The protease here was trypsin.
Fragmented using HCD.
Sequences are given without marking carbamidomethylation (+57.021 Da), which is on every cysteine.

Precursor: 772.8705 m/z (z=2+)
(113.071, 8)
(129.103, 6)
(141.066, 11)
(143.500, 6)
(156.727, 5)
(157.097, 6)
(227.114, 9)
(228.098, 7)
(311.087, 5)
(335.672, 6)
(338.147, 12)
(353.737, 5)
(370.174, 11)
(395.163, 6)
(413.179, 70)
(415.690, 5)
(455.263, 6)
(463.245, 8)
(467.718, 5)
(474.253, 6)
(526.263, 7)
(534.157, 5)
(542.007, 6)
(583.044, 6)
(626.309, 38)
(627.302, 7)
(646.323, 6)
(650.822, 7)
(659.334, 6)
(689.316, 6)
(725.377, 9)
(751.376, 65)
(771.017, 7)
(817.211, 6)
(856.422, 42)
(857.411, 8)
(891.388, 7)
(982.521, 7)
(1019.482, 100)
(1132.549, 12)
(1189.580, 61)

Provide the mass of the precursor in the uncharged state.
Evaluating 2 × (m/z − 1.00728) gives 1543.726 Da.

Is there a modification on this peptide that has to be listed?
Yes; carbamylation on the N-terminus.

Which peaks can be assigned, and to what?
113.071: a1; 129.103: y1-H2O; 141.066: b1; 228.098: b2; 338.147: b3-H2O; 413.179: b4; 463.245: y3; 526.263: b5; 626.309: y4; 725.377: y5; 856.422: y6; 1019.482: y7; 1189.580: y9

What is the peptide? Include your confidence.
[Carbamyl]-PSQGIYMVYCRK [confident, 99%]

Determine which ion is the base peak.
At m/z 1019.482 the ion is y7, which denotes the last 7 residues (YMVYCRK), charge 1+.

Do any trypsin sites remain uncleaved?
Yes, 1; the enzyme did not cut after R11.